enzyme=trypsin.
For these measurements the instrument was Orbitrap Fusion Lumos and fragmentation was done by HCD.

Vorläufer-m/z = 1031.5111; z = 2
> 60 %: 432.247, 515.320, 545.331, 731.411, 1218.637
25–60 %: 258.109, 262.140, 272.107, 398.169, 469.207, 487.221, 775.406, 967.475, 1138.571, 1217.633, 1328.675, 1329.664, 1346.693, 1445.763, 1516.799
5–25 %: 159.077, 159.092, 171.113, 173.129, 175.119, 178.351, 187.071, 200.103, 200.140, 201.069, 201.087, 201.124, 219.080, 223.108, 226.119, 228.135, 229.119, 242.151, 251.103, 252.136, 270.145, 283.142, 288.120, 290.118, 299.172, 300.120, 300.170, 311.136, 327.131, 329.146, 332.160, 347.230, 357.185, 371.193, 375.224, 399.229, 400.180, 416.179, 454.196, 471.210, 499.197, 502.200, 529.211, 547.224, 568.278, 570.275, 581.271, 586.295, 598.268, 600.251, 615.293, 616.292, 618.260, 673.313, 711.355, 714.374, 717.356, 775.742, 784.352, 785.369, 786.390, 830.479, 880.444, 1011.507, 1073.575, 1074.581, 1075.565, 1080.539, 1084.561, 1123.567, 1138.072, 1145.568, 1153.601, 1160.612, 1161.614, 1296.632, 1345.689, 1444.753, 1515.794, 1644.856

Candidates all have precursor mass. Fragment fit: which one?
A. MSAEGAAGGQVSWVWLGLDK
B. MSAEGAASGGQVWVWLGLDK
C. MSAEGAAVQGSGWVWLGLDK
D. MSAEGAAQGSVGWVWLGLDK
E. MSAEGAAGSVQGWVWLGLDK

MSAEGAAVQGSGWVWLGLDK, listed as C. Matched b and y ion counts: 12 for A, 12 for B, 16 for C, 13 for D and 13 for E.

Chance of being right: 99%
Assignments: imm W = 159.09; internal GAA = 200.10; b2-H2O = 201.07; b2 = 219.08; internal AAV = 242.15; internal AEG = 258.11; y2 = 262.14; b3-H2O = 272.11; internal SAE = 288.12; b3 = 290.12; internal AVQ = 299.17; internal AEGA = 329.15; y3 = 375.22; y4 = 432.25; b6-H2O = 529.21; y5 = 545.33; b6 = 547.22; b7-H2O = 600.25; b7 = 618.26; y6 = 731.41; y7 = 830.48; y9 = 1073.58; y9 13C = 1074.58; y10 = 1160.61; y11 = 1217.63; y12-NH3 = 1328.68; y12 = 1345.69; y13 = 1444.75; y14 = 1515.79